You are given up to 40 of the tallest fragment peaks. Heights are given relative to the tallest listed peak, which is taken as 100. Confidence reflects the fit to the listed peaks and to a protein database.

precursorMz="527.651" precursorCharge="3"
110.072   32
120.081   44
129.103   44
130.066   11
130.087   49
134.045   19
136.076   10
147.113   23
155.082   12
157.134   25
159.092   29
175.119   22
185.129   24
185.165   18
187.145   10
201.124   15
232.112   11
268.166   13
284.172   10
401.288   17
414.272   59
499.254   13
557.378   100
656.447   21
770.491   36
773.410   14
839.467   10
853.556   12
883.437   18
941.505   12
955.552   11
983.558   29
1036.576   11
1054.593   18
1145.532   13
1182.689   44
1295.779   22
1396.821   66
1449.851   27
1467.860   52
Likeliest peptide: IATLGDRVEIVPGLK
Chance of being right: 0.90
Modified residues: none
Elemental formula: C71H125N19O21
Precursor neutral mass: 1579.931 Da
Ions assigned:
mz,ion
147.113,y(1)
414.272,y(4)
1182.689,y(11)
1295.779,y(12)
1396.821,y(13)
1467.860,y(14)
185.129,b(2)
129.103,y(1)-H2O
130.087,y(1)-NH3
1449.851,y(14)-H2O
268.166,b(3)-H2O
157.134,a(2)

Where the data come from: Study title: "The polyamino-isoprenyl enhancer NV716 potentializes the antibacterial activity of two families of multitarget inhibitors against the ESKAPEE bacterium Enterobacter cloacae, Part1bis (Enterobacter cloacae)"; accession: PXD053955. The sample was obtained from Enterobacter cloacae. Experimental condition: strain: ATCC 23355; material: cell lysate; extract: streptavidin enrichment of click-labelled proteins. Cleaved with trypsin. Spectra from Q Exactive Plus. Note that fragments of known charge are reported as if singly charged.